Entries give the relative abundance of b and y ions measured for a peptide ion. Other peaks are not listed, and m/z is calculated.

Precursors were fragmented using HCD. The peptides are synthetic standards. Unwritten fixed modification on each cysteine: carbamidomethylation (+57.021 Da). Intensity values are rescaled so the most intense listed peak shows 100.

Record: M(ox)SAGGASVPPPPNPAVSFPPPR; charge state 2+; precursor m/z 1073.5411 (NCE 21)
363.133 : 1% b4;
369.224 : 1% y3;
420.155 : 1% b5;
466.277 : 3% y4;
491.192 : 4% b6;
578.224 : 3% b7;
638.346 : 1% y12^2+;
677.292 : 35% b8;
686.872 : 1% y13^2+;
700.378 : 1% y6;
735.399 : 54% y14^2+;
774.345 : 2% b9;
784.933 : 1% y15^2+;
871.398 : 1% b10;
920.989 : 1% y19^2+;
956.507 : 1% y20^2+;
967.536 : 2% y9;
1178.632 : 1% y11;
1179.546 : 1% b13;
1275.684 : 2% y12;
1372.737 : 6% y13;
1446.705 : 1% b16;
1469.790 : 100% y14;
1568.858 : 2% y15;
1655.890 : 2% y16;
1680.805 : 1% b18

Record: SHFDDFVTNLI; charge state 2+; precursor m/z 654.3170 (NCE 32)
132.102 : 8% y1;
225.098 : 22% b2;
245.186 : 20% y2;
359.229 : 2% y3;
372.167 : 12% b3;
375.148 : 2% b6^2+;
424.682 : 4% b7^2+;
475.206 : 8% b8^2+;
487.194 : 8% b4;
532.228 : 3% b9^2+;
588.770 : 5% b10^2+;
602.221 : 28% b5;
749.289 : 100% b6;
848.357 : 59% b7;
949.405 : 17% b8;
1063.448 : 34% b9;
1176.532 : 4% b10

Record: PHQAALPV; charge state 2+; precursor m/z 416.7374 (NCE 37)
118.086 : 1% y1;
215.139 : 100% y2;
217.611 : 2% b4^2+;
235.119 : 49% b2;
253.130 : 2% b5^2+;
328.223 : 1% y3;
363.178 : 19% b3;
434.215 : 14% b4;
505.252 : 20% b5;
618.336 : 5% b6

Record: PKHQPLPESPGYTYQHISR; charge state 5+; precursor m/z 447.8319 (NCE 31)
175.119 : 22% y1;
226.155 : 12% b2;
256.651 : 20% y4^2+;
262.151 : 43% y2;
294.666 : 7% b5^2+;
320.680 : 8% y5^2+;
351.208 : 61% b6^2+;
363.214 : 5% b3;
375.235 : 48% y3;
399.735 : 30% b7^2+;
402.212 : 46% y6^2+;
407.872 : 76% y10^3+;
452.735 : 78% y7^2+;
464.256 : 67% b8^2+;
491.272 : 18% b4;
507.772 : 72% b9^2+;
512.294 : 100% y4;
534.267 : 36% y8^2+;
562.778 : 70% y9^2+;
584.809 : 17% b11^2+;
588.325 : 10% b5;
611.304 : 41% y10^2+;
640.353 : 61% y5;
654.820 : 4% y11^2+;
666.341 : 4% b12^2+;
701.409 : 32% b6;
803.416 : 46% y6;
904.464 : 36% y7;
987.497 : 3% b17^2+;
1067.527 : 6% y8;
1124.548 : 11% y9

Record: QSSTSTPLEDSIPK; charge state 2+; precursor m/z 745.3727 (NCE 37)
147.113 : 19% y1;
216.098 : 16% b2;
244.166 : 100% y2;
303.130 : 3% b3;
357.250 : 3% y3;
444.282 : 8% y4;
449.748 : 7% y8^2+;
559.309 : 6% y5;
688.351 : 8% y6;
801.435 : 4% y7;
898.488 : 28% y8;
999.536 : 4% y9;
1086.568 : 6% y10;
1274.647 : 2% y12

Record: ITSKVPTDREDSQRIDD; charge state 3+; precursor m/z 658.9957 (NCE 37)
134.045 : 2% y1;
215.139 : 7% b2;
249.072 : 2% y2;
529.334 : 5% b5;
567.263 : 17% y9^2+;
675.300 : 2% y11^2+;
723.826 : 100% y12^2+;
733.348 : 14% y6;
773.361 : 40% y13^2+;
837.408 : 12% y14^2+;
880.924 : 41% y15^2+;
931.448 : 24% y16^2+

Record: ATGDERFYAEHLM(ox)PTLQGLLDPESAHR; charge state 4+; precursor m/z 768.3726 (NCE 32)
173.092 : 1% b2;
175.119 : 8% y1;
312.178 : 2% y2;
348.675 : 48% y6^2+;
383.215 : 4% y3;
406.188 : 11% y7^2+;
462.730 : 2% y8^2+;
470.247 : 21% y4;
579.263 : 4% b15^3+;
599.290 : 12% y5;
616.958 : 1% b16^3+;
630.284 : 1% b6;
639.281 : 6% b11^2+;
678.651 : 8% b18^3+;
695.823 : 5% b12^2+;
696.342 : 100% y6;
765.379 : 1% y20^3+;
769.341 : 24% b13^2+;
777.353 : 1% b7;
811.369 : 30% y7;
817.867 : 2% b14^2+;
868.391 : 10% b15^2+;
924.453 : 17% y8;
924.933 : 11% b16^2+;
940.416 : 2% b8;
988.962 : 7% b17^2+;
1011.453 : 2% b9;
1017.473 : 35% b18^2+;
1037.537 : 2% y9;
1074.015 : 10% b19^2+;
1094.559 : 4% y10;
1130.557 : 1% b20^2+;
1140.496 : 4% b10;
1188.070 : 3% b21^2+;
1277.555 : 2% b11;
1390.639 : 4% b12;
1537.674 : 5% b13

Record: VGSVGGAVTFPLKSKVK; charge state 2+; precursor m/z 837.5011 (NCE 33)
147.113 : 16% y1;
157.097 : 23% b2;
244.129 : 57% b3;
246.181 : 15% y2;
343.198 : 5% b4;
374.276 : 7% y3;
400.219 : 2% b5;
461.308 : 27% y4;
524.332 : 3% y9^2+;
528.278 : 14% b7;
573.866 : 3% y10^2+;
589.403 : 18% y5;
627.346 : 5% b8;
637.895 : 7% y12^2+;
666.406 : 25% y13^2+;
702.487 : 3% y6;
714.914 : 4% b15^2+;
715.940 : 11% y14^2+;
728.394 : 3% b9;
759.456 : 12% y15^2+;
764.448 : 10% b16^2+;
787.967 : 12% y16^2+;
799.540 : 100% y7;
875.462 : 3% b10;
946.608 : 37% y8;
1047.656 : 81% y9;
1146.724 : 51% y10;
1217.762 : 21% y11;
1274.783 : 35% y12;
1300.726 : 2% b14;
1331.805 : 88% y13;
1430.873 : 3% y14

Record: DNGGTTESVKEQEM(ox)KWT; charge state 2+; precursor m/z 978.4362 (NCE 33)
230.077 : 81% b2;
287.099 : 55% b3;
306.145 : 100% y2;
344.120 : 33% b4;
434.240 : 92% y3;
445.168 : 47% b5;
581.275 : 36% y4;
838.376 : 28% y6;
863.901 : 40% y15^2+;
918.907 : 96% b16^2+;
1095.514 : 41% y8;
1118.496 : 47% b11;
1281.614 : 29% y10;
1375.597 : 30% b13

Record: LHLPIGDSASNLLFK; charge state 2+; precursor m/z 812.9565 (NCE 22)
147.113 : 4% y1;
251.150 : 41% b2;
294.181 : 3% y2;
364.234 : 100% b3;
407.265 : 2% y3;
520.349 : 1% y4;
574.371 : 4% b5;
609.828 : 1% b12^2+;
666.370 : 1% b13^2+;
687.885 : 23% y13^2+;
721.424 : 1% y6;
739.904 : 2% b14^2+;
746.420 : 4% b7;
756.414 : 8% y14^2+;
792.461 : 1% y7;
833.452 : 1% b8;
879.493 : 5% y8;
1051.542 : 5% y10;
1164.626 : 1% y11;
1218.648 : 1% b12;
1261.679 : 83% y12;
1331.732 : 3% b13;
1374.763 : 18% y13

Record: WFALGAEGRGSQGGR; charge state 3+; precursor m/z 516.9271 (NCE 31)
175.119 : 2% y1;
232.140 : 1% y2;
334.155 : 8% b2;
359.191 : 1% y7^2+;
387.702 : 7% y8^2+;
405.192 : 6% b3;
417.220 : 1% y4;
452.223 : 1% y9^2+;
487.742 : 4% y10^2+;
504.252 : 1% y5;
516.253 : 32% y11^2+;
518.276 : 1% b4;
561.274 : 2% y6;
572.794 : 34% y12^2+;
608.313 : 100% y13^2+;
646.335 : 1% b6;
681.847 : 43% y14^2+;
687.831 : 1% b14^2+;
717.375 : 1% y7;
988.500 : 1% b9

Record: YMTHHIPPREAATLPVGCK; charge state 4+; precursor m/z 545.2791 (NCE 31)
147.113 : 33% y1;
267.112 : 25% b4^2+;
280.647 : 69% y5^2+;
294.143 : 19% b7^3+;
307.143 : 15% y2;
364.165 : 48% y3;
392.184 : 5% b6^2+;
463.233 : 28% y4;
549.300 : 7% y15^3+;
560.286 : 97% y5;
594.986 : 6% y16^3+;
628.668 : 18% y17^3+;
670.277 : 31% b5;
672.349 : 27% y18^3+;
673.370 : 7% y6;
698.374 : 100% y13^2+;
702.846 : 25% b12^2+;
753.370 : 51% b13^2+;
754.916 : 16% y14^2+;
783.361 : 26% b6;
809.912 : 12% b14^2+;
823.446 : 19% y15^2+

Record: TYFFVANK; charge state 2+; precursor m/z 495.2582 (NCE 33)
147.113 : 12% y1;
216.134 : 1% y4^2+;
261.156 : 42% y2;
265.118 : 56% b2;
332.193 : 57% y3;
363.203 : 1% y6^2+;
412.187 : 7% b3;
431.261 : 37% y4;
444.734 : 1% y7^2+;
578.330 : 45% y5;
725.398 : 100% y6;
888.461 : 5% y7

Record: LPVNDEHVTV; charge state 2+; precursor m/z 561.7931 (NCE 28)
110.071 : 5% immonium H;
118.086 : 3% y1;
211.144 : 19% b2;
219.134 : 42% y2;
310.213 : 5% b3;
318.202 : 4% y3;
403.196 : 51% b7^2+;
424.255 : 2% b4;
452.730 : 24% b8^2+;
455.261 : 5% y4;
456.725 : 2% y8^2+;
503.254 : 33% b9^2+;
505.251 : 100% y9^2+;
539.282 : 7% b5;
584.304 : 5% y5;
668.325 : 8% b6;
699.331 : 4% y6;
805.384 : 43% b7;
813.374 : 27% y7;
904.452 : 18% b8;
912.442 : 27% y8;
1005.500 : 1% b9;
1009.495 : 21% y9